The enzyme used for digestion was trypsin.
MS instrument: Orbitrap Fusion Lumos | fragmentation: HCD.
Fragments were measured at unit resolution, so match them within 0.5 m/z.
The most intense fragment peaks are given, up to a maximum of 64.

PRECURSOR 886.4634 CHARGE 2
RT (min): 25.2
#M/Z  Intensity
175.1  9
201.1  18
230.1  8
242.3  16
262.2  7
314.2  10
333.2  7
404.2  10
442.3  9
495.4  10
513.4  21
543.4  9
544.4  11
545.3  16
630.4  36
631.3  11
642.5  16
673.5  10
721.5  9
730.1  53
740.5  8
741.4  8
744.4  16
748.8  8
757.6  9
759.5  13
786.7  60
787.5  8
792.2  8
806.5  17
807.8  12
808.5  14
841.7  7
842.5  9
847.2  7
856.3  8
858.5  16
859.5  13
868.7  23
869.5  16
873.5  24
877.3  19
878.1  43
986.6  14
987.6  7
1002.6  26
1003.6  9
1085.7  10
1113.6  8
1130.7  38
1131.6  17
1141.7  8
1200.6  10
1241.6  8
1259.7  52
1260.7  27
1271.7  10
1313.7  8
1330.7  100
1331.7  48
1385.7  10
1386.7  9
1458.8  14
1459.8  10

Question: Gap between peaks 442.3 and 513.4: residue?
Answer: The two peaks differ by 71.1; this matches alanine (A), residue mass 71.0.

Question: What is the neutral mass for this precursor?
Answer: Neutral mass: 1770.912 Da; formula: (m/z − 1.00728) × 2.

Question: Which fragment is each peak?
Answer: {"175.1": "y1", "545.3": "y4", "673.5": "y5", "744.4": "y6", "873.5": "y7", "1002.6": "y8", "1130.7": "y9", "1259.7": "y10", "630.4": "y10(2+)", "1330.7": "y11", "1458.8": "y12", "730.1": "y12(2+)", "786.7": "y13(2+)", "201.1": "b2", "314.2": "b3", "442.3": "b4", "513.4": "b5", "642.5": "b6", "1113.6": "y9-17", "1241.6": "y10-18", "1313.7": "y11-17", "495.4": "b5-18", "1003.6": "y8 iso1", "1131.6": "y9 iso1", "1260.7": "y10 iso1", "1331.7": "y11 iso1", "1459.8": "y12 iso1"}

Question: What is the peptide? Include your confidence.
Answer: AELKAEQEEAQKIER
Confidence in the match: firm, 99%
Not ruled out: n/a

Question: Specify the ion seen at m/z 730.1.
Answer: The signal at m/z 730.1 is annotated y12(2+): the last 12 residues (KAEQEEAQKIER), charge 2+.

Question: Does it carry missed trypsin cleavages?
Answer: 2 skipped, after K4 and K12.